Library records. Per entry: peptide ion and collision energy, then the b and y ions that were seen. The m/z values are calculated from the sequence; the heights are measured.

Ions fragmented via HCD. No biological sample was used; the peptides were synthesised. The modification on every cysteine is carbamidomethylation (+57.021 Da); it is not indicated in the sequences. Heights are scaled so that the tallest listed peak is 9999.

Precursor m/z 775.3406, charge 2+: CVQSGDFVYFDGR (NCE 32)
175.119, 1872 [y1]
232.140, 7084 [y2]
260.106, 4985 [b2]
347.167, 1805 [y3]
388.165, 1341 [b3]
657.299, 6381 [y5]
756.367, 1263 [y6]
903.436, 4355 [y7]
1018.463, 1694 [y8]
1075.484, 5825 [y9]
1162.516, 9999 [y10]
1290.575, 6669 [y11]

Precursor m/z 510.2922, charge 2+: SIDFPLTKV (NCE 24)
118.086, 130 [y1]
201.123, 3652 [b2]
246.181, 605 [y2]
279.186, 101 [y5²⁺]
316.150, 2374 [b3]
347.229, 397 [y3]
352.721, 62 [y6²⁺]
410.234, 53 [y7²⁺]
451.753, 184 [b8²⁺]
460.313, 136 [y4]
463.219, 556 [b4]
466.776, 212 [y8²⁺]
557.366, 3398 [y5]
560.271, 82 [b5]
673.356, 110 [b6]
704.434, 1814 [y6]
774.403, 265 [b7]
819.461, 9999 [y7]
902.498, 128 [b8]
932.545, 55 [y8]

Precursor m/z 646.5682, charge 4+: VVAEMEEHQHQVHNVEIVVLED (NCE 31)
134.045, 4951 [y1]
199.144, 1521 [b2]
263.087, 1429 [y2]
270.181, 247 [b3]
376.171, 445 [y3]
399.224, 146 [b4]
530.264, 60 [b5]
556.923, 235 [b14³⁺]
589.946, 474 [b15³⁺]
632.960, 4077 [b16³⁺]
659.307, 82 [b6]
659.796, 80 [b11²⁺]
670.655, 1206 [b17³⁺]
703.678, 139 [b18³⁺]
709.330, 160 [b12²⁺]
777.860, 716 [b13²⁺]
788.349, 140 [b7]
834.881, 1304 [b14²⁺]
884.415, 1858 [b15²⁺]
925.408, 181 [b8]
948.937, 9999 [b16²⁺]
1005.479, 9203 [b17²⁺]
1053.467, 236 [b9]
1055.013, 5722 [b18²⁺]
1104.547, 1152 [b19²⁺]
1190.526, 185 [b10]
1318.584, 212 [b11]
1417.653, 407 [b12]
1554.712, 104 [b13]

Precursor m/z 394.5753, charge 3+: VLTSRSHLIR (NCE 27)
175.119, 850 [y1]
213.160, 485 [b2]
288.203, 147 [y2]
391.243, 76 [y6²⁺]
401.287, 150 [y3]
434.759, 632 [y7²⁺]
485.283, 9999 [y8²⁺]
538.346, 58 [y4]
541.825, 5449 [y9²⁺]
625.378, 152 [y5]

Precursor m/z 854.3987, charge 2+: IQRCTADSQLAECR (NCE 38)
175.119, 2966 [y1]
242.150, 1546 [b2]
335.150, 6108 [y2]
398.251, 1410 [b3]
423.200, 643 [b7²⁺]
464.192, 1053 [y3]
530.746, 735 [b9²⁺]
535.229, 1546 [y4]
558.282, 606 [b4]
648.313, 958 [y5]
730.366, 482 [b6]
733.827, 853 [y12²⁺]
776.372, 710 [y6]
797.857, 467 [y13²⁺]
845.393, 9999 [b7]
863.404, 9530 [y7]
932.425, 929 [b8]
978.431, 1826 [y8]
1049.468, 2359 [y9]
1060.484, 1203 [b9]
1150.516, 2010 [y10]
1173.568, 1055 [b10]
1244.605, 1164 [b11]
1310.546, 3088 [y11]
1373.648, 2219 [b12]

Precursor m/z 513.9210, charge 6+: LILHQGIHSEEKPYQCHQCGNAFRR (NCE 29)
175.119, 1472 [y1]
227.175, 7021 [b2]
275.166, 220 [y4²⁺]
336.831, 918 [y8³⁺]
340.259, 300 [b3]
360.699, 1181 [y6²⁺]
382.518, 484 [y9³⁺]
435.861, 529 [y10³⁺]
440.714, 2783 [y7²⁺]
456.774, 577 [b8²⁺]
477.318, 349 [b4]
478.547, 525 [y11³⁺]
504.743, 5786 [y8²⁺]
532.902, 1920 [y12³⁺]
565.253, 9999 [y13³⁺]
573.273, 2610 [y9²⁺]
607.951, 1110 [y14³⁺]
629.333, 1032 [b11²⁺]
650.965, 437 [y15³⁺]
653.288, 2680 [y10²⁺]
662.398, 748 [b6]
691.011, 516 [b17³⁺]
693.380, 491 [b12²⁺]
693.979, 441 [y16³⁺]
717.317, 1476 [y11²⁺]
722.990, 2566 [y17³⁺]
768.676, 550 [y18³⁺]
775.482, 547 [b7]
798.849, 617 [y12²⁺]
825.378, 517 [y20³⁺]
847.375, 2398 [y13²⁺]

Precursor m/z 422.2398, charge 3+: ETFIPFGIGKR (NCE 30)
175.119, 613 [y1]
231.098, 163 [b2]
237.163, 50 [y4²⁺]
265.674, 98 [y5²⁺]
303.214, 56 [y2]
339.208, 923 [y6²⁺]
360.235, 790 [y3]
378.166, 52 [b3]
387.735, 9999 [y7²⁺]
444.277, 666 [y8²⁺]
473.319, 342 [y4]
530.341, 4567 [y5]
677.409, 3586 [y6]
774.462, 1992 [y7]

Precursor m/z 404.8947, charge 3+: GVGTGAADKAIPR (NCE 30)
157.097, 1363 [b2]
175.119, 839 [y1]
214.119, 116 [b3]
272.172, 2907 [y2]
350.211, 185 [y6²⁺]
379.196, 141 [b9²⁺]
385.256, 308 [y3]
385.730, 359 [y7²⁺]
421.248, 446 [y8²⁺]
449.759, 1806 [y9²⁺]
456.293, 965 [y4]
471.256, 169 [b11²⁺]
500.283, 978 [y10²⁺]
519.783, 1936 [b12²⁺]
528.793, 9999 [y11²⁺]
584.388, 544 [y5]
699.415, 733 [y6]
770.452, 648 [y7]
898.510, 524 [y9]

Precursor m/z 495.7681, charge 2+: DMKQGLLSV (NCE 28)
118.086, 2658 [y1]
205.118, 9999 [y2]
247.075, 558 [b2]
318.202, 633 [y3]
337.171, 271 [b6²⁺]
375.170, 308 [b3]
393.713, 268 [b7²⁺]
437.229, 775 [b8²⁺]
438.255, 131 [y8²⁺]
503.228, 553 [b4]
560.250, 592 [b5]
616.366, 174 [y6]
673.334, 2773 [b6]
744.461, 3000 [y7]
786.418, 2668 [b7]
873.450, 1086 [b8]

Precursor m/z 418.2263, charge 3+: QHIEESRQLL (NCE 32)
132.102, 9999 [y1]
245.186, 412 [y2]
266.125, 3579 [b2]
379.209, 2700 [b3]
440.717, 5048 [b7²⁺]
504.746, 1285 [b8²⁺]
508.251, 696 [b4]
616.378, 2903 [y5]
637.294, 314 [b5]
745.420, 1533 [y6]
874.463, 981 [y7]
880.427, 757 [b7]
987.547, 274 [y8]
1008.486, 289 [b8]

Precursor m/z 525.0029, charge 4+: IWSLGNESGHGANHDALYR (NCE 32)
175.119, 2165 [y1]
300.171, 2910 [b2]
338.182, 585 [y2]
387.203, 412 [b3]
387.698, 649 [y6²⁺]
433.206, 379 [y12³⁺]
444.720, 344 [y7²⁺]
451.266, 677 [y3]
476.220, 242 [y13³⁺]
508.749, 1556 [y9²⁺]
522.303, 3059 [y4]
533.242, 2170 [y15³⁺]
557.308, 258 [b5]
570.936, 1617 [y16³⁺]
577.279, 2573 [y10²⁺]
599.947, 819 [y17³⁺]
605.789, 1852 [y11²⁺]
637.330, 1719 [y5]
649.305, 4223 [y12²⁺]
713.827, 1863 [y13²⁺]
770.848, 1229 [y14²⁺]
774.389, 788 [y6]
799.359, 9999 [y15²⁺]
855.901, 1182 [y16²⁺]
888.432, 736 [y7]
899.417, 1224 [y17²⁺]
1016.491, 1485 [y9]

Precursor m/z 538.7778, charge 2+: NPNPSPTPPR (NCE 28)
175.119, 573 [y1]
212.103, 6630 [b2]
272.172, 308 [y2]
284.166, 719 [y5²⁺]
326.146, 2074 [b3]
327.682, 248 [y6²⁺]
369.224, 1830 [y3]
376.208, 2085 [y7²⁺]
433.230, 2147 [y8²⁺]
470.272, 220 [y4]
481.756, 3967 [y9²⁺]
510.231, 536 [b5]
567.325, 3220 [y5]
654.357, 994 [y6]
708.331, 439 [b7]
751.410, 9999 [y7]
865.453, 1135 [y8]

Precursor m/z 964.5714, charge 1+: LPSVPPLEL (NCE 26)
211.144, 81 [b2]
298.176, 83 [b3]
397.245, 256 [b4]
471.281, 125 [y4]
494.297, 186 [b5]
568.334, 9999 [y5]
591.350, 39 [b6]
667.403, 354 [y6]
704.434, 265 [b7]
754.435, 54 [y7]
833.477, 592 [b8]
851.487, 272 [y8]